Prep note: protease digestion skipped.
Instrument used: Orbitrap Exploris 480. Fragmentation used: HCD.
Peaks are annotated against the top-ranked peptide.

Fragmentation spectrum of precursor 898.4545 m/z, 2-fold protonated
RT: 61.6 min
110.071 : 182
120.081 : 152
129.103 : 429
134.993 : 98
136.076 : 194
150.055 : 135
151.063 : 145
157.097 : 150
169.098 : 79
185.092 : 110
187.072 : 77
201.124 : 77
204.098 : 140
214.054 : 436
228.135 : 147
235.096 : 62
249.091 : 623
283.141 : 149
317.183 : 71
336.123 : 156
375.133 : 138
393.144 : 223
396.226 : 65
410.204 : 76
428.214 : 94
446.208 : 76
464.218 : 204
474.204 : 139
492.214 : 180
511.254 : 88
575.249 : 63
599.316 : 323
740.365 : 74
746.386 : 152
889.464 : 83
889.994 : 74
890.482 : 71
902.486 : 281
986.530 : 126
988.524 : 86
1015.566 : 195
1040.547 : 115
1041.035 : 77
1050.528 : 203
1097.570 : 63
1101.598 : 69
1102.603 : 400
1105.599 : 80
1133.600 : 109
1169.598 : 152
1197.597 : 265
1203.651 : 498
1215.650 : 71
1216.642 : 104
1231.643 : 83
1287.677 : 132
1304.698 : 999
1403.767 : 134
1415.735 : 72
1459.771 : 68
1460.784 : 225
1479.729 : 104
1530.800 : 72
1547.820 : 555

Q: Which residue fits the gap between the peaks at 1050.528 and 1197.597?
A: The step is 147.069; phenylalanine (F) has residue mass 147.068 and matches it.

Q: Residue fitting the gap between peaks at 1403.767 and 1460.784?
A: The gap comes to 57.017. The residue that fits is glycine (G), residue mass 57.021.

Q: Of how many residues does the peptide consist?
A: The peptide has 17 residues.

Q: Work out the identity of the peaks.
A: y(2)+ +NA at 204.098, y(3)+ +L at 317.183, y(6)+ +PGQ at 599.316, y(7)+ +F at 746.386, y(8)+ +R at 902.486, y(9)+ +L at 1015.566, y(10)+ +S at 1102.603, y(11)+ +T at 1203.651, y(12)+ +T at 1304.698, y(13)+ +V at 1403.767, y(14)+ +G at 1460.784, y(15)+ +S at 1547.820, b(2)+ +TM[+15.9949] at 249.091, b(3)+ +S at 336.123, b(4)+ +G at 393.144, b(5)+ +V at 492.214, b(10)+ at 1050.528, b(11)+ +F at 1197.597, b(14)+ +PGQ at 1479.729, b(14)++ at 740.365, y(2)-NH3+ at 187.072, y(4)-NH3+ at 428.214, y(12)-NH3+ at 1287.677, y(15)-NH3+ at 1530.800, b(2)-CH4SO+ at 185.092, b(4)-H2O+ at 375.133, b(5)-H2O+ at 474.204, b(6)-H2O+ at 575.249, b(10)-CH4SO+ at 986.530, b(11)-CH4SO+ at 1133.600, b(14)-CH4SO+ at 1415.735, a(5)+ at 464.218, a(11)+ at 1169.598, internal-GV-CO at 129.103, internal-GV at 157.097, internal-VT at 201.124, internal-LN at 228.135, internal-PGQ at 283.141, internal-PGQL at 396.226, F immonium at 120.081

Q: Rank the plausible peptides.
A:
  TM[+15.9949]SGVTTSLRFPGQLNA (secure)

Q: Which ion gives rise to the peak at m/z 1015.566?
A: m/z 1015.566 is assigned as y(9)+, that is, the last 9 residues (LRFPGQLNA), charge 1+.

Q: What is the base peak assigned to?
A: The signal at m/z 1304.698 is annotated y(12)+: the last 12 residues (TTSLRFPGQLNA), charge 1+.

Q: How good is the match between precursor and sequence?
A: Calculated m/z: 898.4540; error: +0.6 ppm.